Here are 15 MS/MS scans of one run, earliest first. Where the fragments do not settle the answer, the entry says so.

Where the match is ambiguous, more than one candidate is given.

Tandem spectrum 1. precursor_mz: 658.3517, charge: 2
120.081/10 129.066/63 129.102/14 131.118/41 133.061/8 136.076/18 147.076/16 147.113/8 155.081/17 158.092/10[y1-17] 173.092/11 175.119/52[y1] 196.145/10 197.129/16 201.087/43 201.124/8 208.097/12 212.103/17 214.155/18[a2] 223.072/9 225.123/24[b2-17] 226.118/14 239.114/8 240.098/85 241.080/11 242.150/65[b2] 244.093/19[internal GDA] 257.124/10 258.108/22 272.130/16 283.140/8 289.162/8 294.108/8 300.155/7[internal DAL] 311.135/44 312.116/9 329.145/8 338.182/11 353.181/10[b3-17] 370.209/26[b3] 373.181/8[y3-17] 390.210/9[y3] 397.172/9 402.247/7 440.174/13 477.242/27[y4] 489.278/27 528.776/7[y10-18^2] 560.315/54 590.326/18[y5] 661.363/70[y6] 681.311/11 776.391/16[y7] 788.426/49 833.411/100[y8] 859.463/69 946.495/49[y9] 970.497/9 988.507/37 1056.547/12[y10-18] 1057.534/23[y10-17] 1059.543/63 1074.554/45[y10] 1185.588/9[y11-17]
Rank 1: LQQIGDALSSQR
Certainty: 0.99
Explained intensity: 40%
Observed mass: 1314.689 Da

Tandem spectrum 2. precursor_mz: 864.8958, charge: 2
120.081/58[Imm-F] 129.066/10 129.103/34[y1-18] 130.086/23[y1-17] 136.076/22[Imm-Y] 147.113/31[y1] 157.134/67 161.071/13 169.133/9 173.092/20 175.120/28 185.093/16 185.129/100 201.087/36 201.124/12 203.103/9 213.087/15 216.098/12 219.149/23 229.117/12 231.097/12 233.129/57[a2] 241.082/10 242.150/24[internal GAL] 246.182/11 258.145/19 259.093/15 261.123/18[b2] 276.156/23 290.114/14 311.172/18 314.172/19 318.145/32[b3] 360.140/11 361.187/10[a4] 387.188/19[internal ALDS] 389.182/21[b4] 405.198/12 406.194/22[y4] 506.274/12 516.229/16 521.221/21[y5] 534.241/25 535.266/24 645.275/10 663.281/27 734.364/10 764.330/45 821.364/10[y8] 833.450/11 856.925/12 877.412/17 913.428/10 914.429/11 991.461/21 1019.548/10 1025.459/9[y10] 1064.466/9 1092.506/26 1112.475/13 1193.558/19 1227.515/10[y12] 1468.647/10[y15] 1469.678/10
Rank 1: PYGALDSGFNSVDSGDK
Certainty: 0.99
Explained intensity: 33%
Observed mass: 1727.777 Da

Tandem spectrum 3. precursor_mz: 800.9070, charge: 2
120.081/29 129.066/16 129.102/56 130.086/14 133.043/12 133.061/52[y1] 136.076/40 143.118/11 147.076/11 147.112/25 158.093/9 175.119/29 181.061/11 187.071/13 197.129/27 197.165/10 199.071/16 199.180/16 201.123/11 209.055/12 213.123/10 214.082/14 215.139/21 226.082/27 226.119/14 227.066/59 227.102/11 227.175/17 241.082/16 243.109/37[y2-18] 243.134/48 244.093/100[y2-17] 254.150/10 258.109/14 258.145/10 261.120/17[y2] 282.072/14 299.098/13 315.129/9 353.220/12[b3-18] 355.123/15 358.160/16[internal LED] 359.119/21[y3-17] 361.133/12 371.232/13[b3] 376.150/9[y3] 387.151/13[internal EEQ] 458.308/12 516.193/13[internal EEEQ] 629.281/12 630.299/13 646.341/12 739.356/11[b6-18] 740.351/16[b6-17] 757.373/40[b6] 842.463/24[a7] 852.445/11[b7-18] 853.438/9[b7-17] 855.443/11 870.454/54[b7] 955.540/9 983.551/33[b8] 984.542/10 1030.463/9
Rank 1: KLEEEQIILEDQN
Certainty: 0.99
Explained intensity: 39%
Observed mass: 1599.799 Da

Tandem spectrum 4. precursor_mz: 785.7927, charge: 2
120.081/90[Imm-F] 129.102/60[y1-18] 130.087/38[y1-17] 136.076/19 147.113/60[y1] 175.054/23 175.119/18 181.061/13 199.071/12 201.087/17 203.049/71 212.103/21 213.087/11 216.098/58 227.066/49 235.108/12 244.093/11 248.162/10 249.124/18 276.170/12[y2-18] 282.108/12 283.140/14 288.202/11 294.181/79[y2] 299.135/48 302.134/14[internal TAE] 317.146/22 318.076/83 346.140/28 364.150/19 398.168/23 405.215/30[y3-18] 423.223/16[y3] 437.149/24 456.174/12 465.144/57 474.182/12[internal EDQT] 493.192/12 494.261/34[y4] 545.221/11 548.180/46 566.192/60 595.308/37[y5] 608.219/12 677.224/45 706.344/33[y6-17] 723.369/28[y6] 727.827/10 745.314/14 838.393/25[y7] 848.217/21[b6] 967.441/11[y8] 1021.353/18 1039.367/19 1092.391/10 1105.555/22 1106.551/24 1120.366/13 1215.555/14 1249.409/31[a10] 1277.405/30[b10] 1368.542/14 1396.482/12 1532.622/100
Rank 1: C[Carbamidomethyl]DFT[Phospho]EDQTAEFK
Certainty: 0.90
Explained intensity: 36%
Observed mass: 1569.571 Da

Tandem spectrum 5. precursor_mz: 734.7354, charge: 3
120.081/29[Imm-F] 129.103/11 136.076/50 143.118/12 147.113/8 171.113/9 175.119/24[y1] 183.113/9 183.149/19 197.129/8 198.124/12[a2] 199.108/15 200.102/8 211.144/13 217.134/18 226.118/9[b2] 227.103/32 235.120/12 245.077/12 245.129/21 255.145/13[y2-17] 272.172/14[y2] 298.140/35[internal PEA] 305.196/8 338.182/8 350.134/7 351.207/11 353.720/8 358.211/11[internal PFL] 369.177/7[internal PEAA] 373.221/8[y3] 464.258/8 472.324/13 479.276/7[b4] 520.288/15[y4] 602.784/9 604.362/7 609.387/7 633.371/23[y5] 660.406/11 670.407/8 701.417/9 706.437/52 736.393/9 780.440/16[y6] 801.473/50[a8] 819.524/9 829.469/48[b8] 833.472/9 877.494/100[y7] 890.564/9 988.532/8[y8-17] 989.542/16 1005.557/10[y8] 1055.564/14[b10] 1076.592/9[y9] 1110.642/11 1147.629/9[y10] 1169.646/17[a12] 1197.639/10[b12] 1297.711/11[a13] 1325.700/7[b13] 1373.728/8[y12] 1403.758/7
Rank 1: [Carbamidomethyl]-APPRPGPVPEAAQPFLFTPR
Certainty: 0.70
Next best: anything else, 0.30
Observed mass: 2201.184 Da

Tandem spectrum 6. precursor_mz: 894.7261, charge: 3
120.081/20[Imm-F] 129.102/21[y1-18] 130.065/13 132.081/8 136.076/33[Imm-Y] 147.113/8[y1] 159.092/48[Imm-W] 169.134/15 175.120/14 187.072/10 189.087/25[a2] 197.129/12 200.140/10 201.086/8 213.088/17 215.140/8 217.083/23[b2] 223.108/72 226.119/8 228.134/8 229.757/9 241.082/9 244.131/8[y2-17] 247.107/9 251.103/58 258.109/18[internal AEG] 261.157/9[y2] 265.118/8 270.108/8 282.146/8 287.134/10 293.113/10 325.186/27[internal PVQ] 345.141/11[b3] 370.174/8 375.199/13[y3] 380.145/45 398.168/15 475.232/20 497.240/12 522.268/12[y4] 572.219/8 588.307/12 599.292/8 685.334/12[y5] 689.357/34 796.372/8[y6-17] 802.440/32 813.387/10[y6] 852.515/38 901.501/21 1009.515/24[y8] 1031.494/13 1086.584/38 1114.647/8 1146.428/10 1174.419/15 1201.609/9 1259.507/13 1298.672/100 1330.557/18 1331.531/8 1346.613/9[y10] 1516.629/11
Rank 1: SEQEEYEAEGIAWEPVQYFNNK + a sodium ion in place of a proton (+21.982 Da) (site open)
Certainty: 0.40
Next best: anything else, 0.60
Observed mass: 2681.156 Da

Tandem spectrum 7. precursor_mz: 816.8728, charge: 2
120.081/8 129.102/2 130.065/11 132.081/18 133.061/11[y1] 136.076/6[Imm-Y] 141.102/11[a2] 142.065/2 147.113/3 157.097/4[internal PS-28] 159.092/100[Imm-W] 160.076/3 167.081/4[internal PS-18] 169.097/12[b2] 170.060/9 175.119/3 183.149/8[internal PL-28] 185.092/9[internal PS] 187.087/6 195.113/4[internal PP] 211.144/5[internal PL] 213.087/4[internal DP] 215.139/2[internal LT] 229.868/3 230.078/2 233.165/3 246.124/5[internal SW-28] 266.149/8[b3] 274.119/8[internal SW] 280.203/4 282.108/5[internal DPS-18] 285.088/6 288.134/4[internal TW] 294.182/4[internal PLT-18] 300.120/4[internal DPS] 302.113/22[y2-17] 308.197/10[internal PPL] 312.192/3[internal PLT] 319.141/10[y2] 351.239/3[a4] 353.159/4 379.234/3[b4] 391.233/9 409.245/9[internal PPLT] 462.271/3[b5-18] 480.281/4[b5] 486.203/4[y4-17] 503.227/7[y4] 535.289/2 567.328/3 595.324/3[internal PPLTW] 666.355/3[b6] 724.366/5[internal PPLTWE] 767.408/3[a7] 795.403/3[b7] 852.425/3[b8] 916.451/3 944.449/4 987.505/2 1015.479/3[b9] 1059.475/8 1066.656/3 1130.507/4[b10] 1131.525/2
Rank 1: APPLTWEGYDPSWN
Certainty: 0.99
Explained intensity: 72%
Observed mass: 1631.731 Da

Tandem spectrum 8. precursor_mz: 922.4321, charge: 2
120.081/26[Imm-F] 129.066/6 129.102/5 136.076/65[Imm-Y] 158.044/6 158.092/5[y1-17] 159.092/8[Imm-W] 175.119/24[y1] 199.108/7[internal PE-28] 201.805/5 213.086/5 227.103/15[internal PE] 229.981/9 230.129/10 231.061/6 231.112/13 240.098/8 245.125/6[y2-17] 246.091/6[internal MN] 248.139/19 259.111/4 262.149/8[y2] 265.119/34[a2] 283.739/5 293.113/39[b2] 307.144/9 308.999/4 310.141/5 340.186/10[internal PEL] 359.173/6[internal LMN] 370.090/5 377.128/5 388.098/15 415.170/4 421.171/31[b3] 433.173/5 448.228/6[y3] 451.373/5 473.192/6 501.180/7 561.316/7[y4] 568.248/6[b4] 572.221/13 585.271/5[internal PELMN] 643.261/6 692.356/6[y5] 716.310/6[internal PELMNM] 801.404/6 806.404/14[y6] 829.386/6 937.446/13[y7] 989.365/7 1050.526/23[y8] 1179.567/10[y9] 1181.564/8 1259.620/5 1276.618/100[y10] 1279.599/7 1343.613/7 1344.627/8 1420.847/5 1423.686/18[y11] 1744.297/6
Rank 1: YEQFPELMNMLWSR
Certainty: 0.99
Explained intensity: 66%
Observed mass: 1842.850 Da

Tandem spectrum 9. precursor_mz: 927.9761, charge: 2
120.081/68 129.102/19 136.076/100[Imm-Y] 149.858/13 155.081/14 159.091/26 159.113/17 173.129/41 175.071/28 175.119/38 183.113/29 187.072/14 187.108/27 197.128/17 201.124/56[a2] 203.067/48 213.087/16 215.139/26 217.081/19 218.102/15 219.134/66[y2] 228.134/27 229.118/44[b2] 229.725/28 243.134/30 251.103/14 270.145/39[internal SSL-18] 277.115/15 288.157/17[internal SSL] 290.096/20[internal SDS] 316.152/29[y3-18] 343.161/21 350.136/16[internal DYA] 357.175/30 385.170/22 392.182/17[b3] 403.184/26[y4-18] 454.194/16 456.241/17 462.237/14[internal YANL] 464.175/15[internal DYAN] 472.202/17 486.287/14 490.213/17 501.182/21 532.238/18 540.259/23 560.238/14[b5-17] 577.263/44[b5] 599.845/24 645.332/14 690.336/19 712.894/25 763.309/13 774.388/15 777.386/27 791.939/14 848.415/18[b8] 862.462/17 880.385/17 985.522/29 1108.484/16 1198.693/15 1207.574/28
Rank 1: IDYANLTGISVSSLSDSL
Certainty: 0.85
Next best: anything else, 0.15
Explained intensity: 33%
Observed mass: 1853.938 Da

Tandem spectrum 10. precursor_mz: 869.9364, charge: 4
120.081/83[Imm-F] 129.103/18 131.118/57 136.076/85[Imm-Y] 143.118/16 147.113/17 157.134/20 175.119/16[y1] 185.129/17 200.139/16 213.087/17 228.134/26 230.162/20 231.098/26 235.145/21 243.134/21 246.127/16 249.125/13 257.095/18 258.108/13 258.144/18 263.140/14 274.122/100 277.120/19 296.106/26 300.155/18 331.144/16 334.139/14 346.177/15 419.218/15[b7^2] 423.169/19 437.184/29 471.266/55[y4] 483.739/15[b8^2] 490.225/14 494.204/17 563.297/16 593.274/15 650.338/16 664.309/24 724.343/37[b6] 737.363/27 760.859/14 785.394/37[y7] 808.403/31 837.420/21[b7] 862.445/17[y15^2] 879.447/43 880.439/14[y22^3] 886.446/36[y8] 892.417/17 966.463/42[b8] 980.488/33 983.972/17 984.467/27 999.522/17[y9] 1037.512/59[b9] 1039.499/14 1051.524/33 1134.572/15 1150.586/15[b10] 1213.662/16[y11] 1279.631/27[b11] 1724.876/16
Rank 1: RGYEAFLEALEFYYPEHFTLLTGQEPAQR as its M+1 isotope
Certainty: 0.90
Explained intensity: 37%
Observed mass: 3475.716 Da (M+1 peak)

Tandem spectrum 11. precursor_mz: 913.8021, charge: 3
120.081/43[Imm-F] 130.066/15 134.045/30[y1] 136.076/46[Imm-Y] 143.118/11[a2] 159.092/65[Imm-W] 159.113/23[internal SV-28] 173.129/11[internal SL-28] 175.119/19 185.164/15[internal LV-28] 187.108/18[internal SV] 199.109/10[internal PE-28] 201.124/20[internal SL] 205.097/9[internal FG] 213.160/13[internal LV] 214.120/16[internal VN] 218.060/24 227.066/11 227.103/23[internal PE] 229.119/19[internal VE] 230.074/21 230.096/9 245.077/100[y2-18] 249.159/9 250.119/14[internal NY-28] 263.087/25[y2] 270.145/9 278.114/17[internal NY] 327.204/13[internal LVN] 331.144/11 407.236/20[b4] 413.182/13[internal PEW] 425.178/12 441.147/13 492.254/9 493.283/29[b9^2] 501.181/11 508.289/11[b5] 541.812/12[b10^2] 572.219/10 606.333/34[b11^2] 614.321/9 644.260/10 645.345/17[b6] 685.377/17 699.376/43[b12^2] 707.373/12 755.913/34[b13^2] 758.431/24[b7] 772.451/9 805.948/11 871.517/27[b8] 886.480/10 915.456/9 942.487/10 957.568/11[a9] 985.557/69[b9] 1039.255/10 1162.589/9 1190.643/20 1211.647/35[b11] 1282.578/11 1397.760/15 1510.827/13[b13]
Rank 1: AVVHTHLLNPEWLVNYFGSLSVED
Certainty: 0.99
Explained intensity: 73%
Observed mass: 2738.384 Da

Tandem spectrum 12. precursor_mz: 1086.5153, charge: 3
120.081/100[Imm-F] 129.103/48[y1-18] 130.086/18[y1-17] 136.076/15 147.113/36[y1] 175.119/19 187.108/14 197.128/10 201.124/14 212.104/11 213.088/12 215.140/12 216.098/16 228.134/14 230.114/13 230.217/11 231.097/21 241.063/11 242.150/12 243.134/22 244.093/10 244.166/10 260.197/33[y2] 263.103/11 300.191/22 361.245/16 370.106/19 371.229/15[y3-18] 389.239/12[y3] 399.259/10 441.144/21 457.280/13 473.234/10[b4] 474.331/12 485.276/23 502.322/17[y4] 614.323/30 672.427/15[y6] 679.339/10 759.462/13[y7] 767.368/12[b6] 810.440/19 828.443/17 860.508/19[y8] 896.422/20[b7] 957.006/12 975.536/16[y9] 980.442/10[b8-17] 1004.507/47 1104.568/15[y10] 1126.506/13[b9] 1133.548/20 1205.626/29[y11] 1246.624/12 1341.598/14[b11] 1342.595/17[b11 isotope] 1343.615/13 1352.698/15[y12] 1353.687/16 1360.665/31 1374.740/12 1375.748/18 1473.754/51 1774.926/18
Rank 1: KTQDFFETETNLADDFFTEDTSGLLELK as its M+3 isotope
Certainty: 0.55
Next best: KTQDFFETETN[Deamidated]LADDFFTEDTSGLLELK as its M+2 isotope, 0.45
Either deamidation, or the instrument picked a heavier isotope.
Observed mass: 3256.524 Da (M+3 peak)

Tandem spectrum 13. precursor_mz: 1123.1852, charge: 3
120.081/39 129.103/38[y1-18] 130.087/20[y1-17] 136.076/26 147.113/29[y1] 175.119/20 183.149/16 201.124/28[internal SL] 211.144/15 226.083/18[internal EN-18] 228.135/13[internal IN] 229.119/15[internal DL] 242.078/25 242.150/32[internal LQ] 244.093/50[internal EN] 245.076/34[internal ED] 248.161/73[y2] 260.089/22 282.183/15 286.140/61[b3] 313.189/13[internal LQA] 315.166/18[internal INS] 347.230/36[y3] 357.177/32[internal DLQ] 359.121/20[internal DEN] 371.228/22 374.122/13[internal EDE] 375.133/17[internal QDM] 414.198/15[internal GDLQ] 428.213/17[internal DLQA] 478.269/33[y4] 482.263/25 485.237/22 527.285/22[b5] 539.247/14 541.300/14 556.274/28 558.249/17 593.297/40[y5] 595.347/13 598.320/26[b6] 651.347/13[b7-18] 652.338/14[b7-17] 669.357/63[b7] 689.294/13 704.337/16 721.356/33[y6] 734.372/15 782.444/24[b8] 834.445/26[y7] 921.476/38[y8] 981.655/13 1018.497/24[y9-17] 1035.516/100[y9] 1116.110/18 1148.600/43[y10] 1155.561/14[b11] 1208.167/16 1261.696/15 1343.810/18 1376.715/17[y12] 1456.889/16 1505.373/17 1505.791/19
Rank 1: IGDLQAAIEDEMESDENEDLINSLQDMVTK as its M+2 isotope
Certainty: 0.95
Explained intensity: 69%
Observed mass: 3366.534 Da (M+2 peak)

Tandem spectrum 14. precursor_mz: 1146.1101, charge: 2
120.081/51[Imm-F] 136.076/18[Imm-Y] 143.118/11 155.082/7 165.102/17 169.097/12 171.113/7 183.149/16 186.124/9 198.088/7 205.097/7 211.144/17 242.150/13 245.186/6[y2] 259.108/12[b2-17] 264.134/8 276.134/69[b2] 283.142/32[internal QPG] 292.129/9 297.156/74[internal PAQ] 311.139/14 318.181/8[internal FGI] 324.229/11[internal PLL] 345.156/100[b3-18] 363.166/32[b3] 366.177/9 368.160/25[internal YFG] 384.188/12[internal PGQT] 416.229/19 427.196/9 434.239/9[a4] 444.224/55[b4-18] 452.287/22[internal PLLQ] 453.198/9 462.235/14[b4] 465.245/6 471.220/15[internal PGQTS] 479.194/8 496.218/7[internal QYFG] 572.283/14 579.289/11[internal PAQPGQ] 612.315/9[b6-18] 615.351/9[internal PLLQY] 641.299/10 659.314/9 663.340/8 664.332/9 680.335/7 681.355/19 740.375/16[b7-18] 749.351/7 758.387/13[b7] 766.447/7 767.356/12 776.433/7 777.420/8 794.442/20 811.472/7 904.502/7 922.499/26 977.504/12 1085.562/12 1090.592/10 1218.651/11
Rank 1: FQSVPAQPGQTSPLLQYFGIL
Certainty: 0.90
Explained intensity: 59%
Observed mass: 2290.206 Da

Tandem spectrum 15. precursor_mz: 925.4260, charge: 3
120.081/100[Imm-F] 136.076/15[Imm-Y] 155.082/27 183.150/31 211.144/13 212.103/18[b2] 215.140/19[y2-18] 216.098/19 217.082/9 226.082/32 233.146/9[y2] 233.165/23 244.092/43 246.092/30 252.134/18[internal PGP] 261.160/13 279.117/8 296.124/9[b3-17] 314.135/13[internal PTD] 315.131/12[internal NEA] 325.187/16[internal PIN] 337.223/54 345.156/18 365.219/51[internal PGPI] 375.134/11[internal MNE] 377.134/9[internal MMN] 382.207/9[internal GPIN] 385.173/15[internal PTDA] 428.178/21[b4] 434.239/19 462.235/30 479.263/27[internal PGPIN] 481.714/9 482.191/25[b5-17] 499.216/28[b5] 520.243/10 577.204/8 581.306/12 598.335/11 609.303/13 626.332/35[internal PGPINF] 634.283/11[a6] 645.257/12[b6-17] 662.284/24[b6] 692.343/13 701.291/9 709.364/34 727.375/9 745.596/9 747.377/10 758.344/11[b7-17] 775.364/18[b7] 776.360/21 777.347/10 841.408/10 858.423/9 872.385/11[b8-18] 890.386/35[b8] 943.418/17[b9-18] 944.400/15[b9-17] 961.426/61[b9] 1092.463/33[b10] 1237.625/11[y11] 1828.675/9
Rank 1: NPTDAYLDAMMNEAPGPINFTMFLT
Certainty: 0.90
Explained intensity: 56%
Observed mass: 2773.256 Da

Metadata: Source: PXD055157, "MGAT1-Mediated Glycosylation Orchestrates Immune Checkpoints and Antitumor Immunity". Source organism: Homo sapiens. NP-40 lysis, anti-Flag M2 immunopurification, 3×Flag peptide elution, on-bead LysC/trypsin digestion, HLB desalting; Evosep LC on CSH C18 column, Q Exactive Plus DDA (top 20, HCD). Digestion of the proteins employed trypsin. How were the spectra acquired? On Q Exactive Plus, using HCD.